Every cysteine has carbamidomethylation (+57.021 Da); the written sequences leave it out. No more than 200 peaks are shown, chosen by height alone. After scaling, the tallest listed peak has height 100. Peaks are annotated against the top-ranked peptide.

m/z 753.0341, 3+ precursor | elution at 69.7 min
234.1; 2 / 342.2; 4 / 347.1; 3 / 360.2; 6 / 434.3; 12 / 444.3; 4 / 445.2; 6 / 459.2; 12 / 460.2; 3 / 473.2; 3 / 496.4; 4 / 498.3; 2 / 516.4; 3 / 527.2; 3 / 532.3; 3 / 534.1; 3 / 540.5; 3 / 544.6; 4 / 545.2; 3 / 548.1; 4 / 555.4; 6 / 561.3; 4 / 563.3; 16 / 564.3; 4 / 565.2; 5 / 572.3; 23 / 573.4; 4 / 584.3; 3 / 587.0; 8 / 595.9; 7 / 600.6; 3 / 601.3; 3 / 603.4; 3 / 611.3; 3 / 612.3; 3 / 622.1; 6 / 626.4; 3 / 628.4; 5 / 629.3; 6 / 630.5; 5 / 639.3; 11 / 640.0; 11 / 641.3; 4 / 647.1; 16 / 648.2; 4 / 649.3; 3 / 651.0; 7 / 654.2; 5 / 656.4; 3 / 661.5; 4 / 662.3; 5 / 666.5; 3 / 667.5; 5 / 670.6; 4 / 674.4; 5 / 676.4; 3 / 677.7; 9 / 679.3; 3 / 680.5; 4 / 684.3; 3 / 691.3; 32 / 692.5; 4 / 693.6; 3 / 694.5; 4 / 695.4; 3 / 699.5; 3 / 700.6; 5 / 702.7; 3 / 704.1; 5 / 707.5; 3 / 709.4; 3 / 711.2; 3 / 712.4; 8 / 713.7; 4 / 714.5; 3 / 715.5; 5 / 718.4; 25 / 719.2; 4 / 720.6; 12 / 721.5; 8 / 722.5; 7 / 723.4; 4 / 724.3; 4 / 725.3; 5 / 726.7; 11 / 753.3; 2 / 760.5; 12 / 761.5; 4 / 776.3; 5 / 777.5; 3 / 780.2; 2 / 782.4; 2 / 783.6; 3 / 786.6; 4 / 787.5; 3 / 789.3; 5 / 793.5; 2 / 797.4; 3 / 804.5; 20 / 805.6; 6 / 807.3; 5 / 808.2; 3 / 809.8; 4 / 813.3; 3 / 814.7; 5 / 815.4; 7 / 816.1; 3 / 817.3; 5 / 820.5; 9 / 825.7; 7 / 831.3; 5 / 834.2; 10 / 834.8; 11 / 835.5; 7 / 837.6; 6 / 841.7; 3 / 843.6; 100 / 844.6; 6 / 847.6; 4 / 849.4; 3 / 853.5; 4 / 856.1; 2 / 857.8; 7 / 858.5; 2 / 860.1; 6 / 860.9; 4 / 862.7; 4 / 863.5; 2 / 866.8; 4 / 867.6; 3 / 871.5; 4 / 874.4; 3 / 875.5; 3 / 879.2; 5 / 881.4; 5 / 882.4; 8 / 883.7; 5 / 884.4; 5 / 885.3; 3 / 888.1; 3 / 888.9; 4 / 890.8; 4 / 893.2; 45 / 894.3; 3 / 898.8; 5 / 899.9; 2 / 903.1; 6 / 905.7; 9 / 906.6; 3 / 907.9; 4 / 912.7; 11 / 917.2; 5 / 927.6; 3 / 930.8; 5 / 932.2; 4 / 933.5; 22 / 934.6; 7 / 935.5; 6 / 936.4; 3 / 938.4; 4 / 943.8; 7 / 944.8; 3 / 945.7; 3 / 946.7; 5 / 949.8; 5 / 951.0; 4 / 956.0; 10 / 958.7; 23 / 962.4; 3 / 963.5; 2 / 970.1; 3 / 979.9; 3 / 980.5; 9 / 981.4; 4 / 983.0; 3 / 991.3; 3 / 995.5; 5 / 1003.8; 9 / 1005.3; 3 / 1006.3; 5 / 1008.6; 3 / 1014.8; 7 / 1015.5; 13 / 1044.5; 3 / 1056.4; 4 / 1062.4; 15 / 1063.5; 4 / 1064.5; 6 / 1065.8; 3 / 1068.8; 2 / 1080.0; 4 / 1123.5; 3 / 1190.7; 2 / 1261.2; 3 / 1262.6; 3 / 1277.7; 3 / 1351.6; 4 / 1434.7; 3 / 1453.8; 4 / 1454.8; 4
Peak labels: {"434.3": "y4", "563.3": "y5", "691.3": "y6", "804.5": "y7", "933.5": "y8", "1062.4": "y9", "1190.7": "y10", "1277.7": "y11", "639.3": "y11(2+)", "843.6": "y15(2+)", "893.2": "y16(2+)", "958.7": "y17(2+)", "572.3": "b5", "760.5": "b7", "980.5": "b9", "1453.8": "b13", "912.7": "b16(2+)", "956.0": "b17(2+)", "718.4": "b13-H2O(2+)", "564.3": "y5+i", "573.4": "b5+i", "692.5": "y6+i", "761.5": "b7+i", "805.6": "y7+i", "934.6": "y8+i", "981.4": "b9+i", "1063.5": "y9+i", "1454.8": "b13+i"}
Matches: {"IDIMVGMGYSQEEIQESLSK": "secure"}
Modified residues: none
Elemental formula: C96H157N23O35S2
Share of listed intensity explained: 36%
Bond coverage: 13 of 19
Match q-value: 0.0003
Neutral mass: 2256.080 Da

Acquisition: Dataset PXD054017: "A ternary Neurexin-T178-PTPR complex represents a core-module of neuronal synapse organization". Organisms in this study: Mus musculus and Rattus norvegicus. The sample: material: brain membrane fraction; treatment: affinity purification with anti-CAC1E; method: Orbitrap Elite, CID top10. enzyme=trypsin. Spectra were acquired by CID fragmentation. Fragment m/z values are accurate only to about 0.5.